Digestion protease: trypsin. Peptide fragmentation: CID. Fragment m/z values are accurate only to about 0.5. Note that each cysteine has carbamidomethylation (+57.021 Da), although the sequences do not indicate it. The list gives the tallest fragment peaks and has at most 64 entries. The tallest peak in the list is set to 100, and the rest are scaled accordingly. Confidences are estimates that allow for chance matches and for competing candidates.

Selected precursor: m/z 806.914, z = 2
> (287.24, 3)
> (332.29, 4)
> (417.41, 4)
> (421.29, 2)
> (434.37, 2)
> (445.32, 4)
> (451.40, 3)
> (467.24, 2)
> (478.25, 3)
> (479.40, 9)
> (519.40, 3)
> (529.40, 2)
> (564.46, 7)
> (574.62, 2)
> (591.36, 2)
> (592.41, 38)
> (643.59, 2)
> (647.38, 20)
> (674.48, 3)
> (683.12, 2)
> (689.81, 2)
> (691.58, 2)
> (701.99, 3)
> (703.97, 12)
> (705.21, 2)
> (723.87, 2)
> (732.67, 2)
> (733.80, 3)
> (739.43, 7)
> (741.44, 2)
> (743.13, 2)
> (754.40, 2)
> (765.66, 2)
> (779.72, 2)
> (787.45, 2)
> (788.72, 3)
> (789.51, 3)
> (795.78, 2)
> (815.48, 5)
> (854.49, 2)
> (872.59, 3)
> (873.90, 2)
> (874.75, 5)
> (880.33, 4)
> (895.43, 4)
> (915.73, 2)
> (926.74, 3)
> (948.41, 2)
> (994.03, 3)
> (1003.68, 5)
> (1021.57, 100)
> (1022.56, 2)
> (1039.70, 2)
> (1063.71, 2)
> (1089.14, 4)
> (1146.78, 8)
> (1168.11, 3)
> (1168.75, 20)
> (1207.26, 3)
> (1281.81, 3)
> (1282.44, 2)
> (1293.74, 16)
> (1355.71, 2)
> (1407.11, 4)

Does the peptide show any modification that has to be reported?
The answer is no.

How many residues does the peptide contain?
15 amino acid residues.

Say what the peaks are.
332.29 b3, 417.41 a4, 445.32 b4, 467.24 y4, 564.46 a5, 592.41 b5, 739.43 y7, 1021.57 y10, 1022.56 y10+i, 1146.78 b11, 1168.75 y11, 1281.81 y12, 1293.74 b12

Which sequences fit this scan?
IAFLFPGQGSQFIGM
Conf.: 99%
Competing matches: none found

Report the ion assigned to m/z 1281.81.
Assignment for m/z 1281.81: y12, i.e. the last 12 residues (LFPGQGSQFIGM), charge 1+.

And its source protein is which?
Malonyl CoA-acyl carrier protein transacylase (fabD, P71019), residues 4 to 18.

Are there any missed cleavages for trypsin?
No.